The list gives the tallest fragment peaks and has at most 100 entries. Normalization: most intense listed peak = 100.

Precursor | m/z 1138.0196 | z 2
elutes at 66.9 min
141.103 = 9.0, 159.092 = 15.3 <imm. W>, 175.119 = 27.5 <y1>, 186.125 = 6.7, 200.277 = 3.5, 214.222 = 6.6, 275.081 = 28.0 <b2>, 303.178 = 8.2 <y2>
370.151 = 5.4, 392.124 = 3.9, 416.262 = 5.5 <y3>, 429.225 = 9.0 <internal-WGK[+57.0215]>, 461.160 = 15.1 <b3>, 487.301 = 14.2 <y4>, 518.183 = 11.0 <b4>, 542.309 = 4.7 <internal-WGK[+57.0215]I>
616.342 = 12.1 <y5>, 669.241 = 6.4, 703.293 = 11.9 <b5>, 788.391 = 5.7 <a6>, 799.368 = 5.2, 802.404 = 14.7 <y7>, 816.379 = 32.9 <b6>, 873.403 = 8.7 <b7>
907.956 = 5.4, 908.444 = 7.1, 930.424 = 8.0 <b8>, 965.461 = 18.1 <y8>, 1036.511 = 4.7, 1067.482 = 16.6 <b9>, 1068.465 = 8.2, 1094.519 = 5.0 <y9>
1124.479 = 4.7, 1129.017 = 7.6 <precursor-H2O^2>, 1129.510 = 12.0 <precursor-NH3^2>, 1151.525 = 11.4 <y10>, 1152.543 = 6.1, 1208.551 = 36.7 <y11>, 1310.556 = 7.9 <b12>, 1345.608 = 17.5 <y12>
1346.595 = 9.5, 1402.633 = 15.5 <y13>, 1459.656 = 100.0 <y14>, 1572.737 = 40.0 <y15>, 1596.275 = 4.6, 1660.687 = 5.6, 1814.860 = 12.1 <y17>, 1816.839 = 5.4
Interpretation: NC[+57.0215]WGK[+57.0215]IGGHGGEYGEEALQR [90%]
PTMs: carbamidomethylation on C2 and carbamidomethylation on K5; Monoisotopic mass: 2274.0236 Da; Mass error: +0.5 ppm; Backbone bonds with an ion: 17 of 19; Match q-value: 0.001; Stretches of unproven order: N1-C2, G14-E15

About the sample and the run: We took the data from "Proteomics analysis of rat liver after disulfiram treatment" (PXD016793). The sample under study is from Rattus norvegicus. The sample: strain: Sprague-Dawley; material: liver; treatment: disulfiram; dose: 100 mg/kg body weight; medium: standard diet; time: 12 weeks. The proteins had been digested by trypsin. These are HCD spectra acquired on Q Exactive.